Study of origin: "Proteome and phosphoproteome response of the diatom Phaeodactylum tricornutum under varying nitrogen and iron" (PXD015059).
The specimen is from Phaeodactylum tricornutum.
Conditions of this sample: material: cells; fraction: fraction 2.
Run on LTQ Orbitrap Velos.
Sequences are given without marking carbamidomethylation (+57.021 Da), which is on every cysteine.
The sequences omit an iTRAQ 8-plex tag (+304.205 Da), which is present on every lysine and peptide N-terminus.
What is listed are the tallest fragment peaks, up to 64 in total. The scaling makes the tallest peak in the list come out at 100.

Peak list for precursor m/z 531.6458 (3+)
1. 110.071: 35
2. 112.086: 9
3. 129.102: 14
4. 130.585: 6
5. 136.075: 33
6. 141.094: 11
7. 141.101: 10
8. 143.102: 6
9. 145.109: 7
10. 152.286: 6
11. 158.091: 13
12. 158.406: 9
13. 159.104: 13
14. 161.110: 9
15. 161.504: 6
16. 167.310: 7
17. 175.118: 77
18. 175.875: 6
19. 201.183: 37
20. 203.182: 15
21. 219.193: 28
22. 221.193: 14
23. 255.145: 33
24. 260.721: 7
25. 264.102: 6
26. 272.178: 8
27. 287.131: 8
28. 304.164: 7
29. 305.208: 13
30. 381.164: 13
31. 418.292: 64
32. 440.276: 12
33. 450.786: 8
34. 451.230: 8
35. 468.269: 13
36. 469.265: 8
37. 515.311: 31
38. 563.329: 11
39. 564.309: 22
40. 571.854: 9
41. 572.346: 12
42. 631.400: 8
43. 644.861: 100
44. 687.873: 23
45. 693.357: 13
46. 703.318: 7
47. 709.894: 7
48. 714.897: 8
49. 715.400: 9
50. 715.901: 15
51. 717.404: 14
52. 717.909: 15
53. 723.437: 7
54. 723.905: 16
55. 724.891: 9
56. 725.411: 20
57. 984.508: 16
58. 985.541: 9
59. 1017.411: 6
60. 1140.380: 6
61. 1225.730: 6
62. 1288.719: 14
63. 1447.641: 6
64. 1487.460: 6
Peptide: YKELFER
Reliability: confident, 99%
Formula: C60[13C]14H117N17[15N]2O19; Theoretical neutral mass: 1591.9184 Da; Precursor mass error: -1.7 ppm; Backbone bonds with an ion: 6 of 6; Neutral mass: 1591.916 Da
Fragment annotation:
- R-NH3 immonium, 112.086
- Y immonium, 136.075
- y1-NH3, 158.091
- y1, 175.118
- y2-NH3, 287.131
- y2, 304.164
- whole tag, 305.208
- a1, 440.276
- b2^2, 450.786
- y3, 451.230
- b1, 468.269
- b1+i, 469.265
- b3^2, 515.311
- y6^2, 563.329
- y4, 564.309
- b4^2, 571.854
- b4^2+i, 572.346
- y5, 693.357
- b6^2, 709.894